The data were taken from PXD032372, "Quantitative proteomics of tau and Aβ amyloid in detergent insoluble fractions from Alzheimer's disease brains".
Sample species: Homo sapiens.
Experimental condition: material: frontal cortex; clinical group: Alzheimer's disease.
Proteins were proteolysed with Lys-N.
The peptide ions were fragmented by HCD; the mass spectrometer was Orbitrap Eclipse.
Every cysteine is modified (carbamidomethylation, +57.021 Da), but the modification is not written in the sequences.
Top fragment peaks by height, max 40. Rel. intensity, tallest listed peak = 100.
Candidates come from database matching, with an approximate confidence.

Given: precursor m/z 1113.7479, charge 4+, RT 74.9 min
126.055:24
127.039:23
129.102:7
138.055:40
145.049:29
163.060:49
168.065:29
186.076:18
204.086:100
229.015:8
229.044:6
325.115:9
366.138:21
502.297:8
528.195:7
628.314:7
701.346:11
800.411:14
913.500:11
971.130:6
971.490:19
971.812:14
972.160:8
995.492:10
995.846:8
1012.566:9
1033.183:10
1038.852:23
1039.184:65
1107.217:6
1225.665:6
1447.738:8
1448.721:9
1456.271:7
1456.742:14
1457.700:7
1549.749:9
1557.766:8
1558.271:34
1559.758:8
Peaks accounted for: none made
Best match: unknown